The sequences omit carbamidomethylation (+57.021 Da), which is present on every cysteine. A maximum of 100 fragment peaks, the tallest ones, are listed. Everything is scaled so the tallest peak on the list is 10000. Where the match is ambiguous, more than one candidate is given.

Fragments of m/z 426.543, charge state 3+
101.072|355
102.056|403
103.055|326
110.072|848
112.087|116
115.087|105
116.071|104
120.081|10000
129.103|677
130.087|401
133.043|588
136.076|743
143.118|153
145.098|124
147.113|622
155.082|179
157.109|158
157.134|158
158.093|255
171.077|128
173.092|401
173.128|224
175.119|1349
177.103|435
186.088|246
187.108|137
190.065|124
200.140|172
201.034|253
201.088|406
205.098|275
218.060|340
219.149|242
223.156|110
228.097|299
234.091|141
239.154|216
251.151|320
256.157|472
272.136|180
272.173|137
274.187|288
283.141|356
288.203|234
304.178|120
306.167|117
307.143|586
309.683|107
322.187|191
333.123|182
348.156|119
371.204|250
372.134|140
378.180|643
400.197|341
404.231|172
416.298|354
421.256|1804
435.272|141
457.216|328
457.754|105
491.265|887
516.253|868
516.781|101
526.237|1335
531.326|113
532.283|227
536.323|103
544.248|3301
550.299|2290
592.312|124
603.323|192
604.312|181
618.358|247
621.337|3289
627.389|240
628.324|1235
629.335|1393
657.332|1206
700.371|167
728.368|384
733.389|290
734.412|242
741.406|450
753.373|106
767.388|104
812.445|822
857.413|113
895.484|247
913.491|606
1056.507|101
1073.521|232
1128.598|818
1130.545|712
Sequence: FGCTALHLACK
P(correct): 99%
Alternative assignments: none found
Monoisotopic mass: 1276.6056 Da
Intensity explained: 40%
Backbone bonds with an ion: 10 of 10
Source protein: Uncharacterized protein (Tb03.48K5.840, Q582N1)
Location: 48-58
Ion assignments: 120.08 is imm. F | 628.32 is y5 | 491.27 is y4 | 110.07 is imm. H | 812.45 is y7 | 1130.55 is y10 | 129.10 is y1-H2O | 378.18 is y3 | 147.11 is y1 | 913.49 is y8 | 133.04 is imm. C(cam) | 307.14 is y2 | 741.41 is y6 | 177.10 is a2 | 130.09 is y1-NH3 | 205.10 is b2 | 371.20 is y6++ | 895.48 is y8-H2O | 1073.52 is y9 | 322.19 is ALH internal | 333.12 is CTA internal | 435.27 is ALHL internal

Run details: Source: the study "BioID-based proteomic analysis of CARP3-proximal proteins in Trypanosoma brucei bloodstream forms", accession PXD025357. The sample was taken from Trypanosoma brucei. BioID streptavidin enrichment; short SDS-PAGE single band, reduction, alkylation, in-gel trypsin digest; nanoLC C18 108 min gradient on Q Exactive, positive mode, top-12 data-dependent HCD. Proteins were digested with trypsin. The peptides were measured on Q Exactive. Where isotope peaks gave a fragment's charge, it was converted to its singly charged m/z.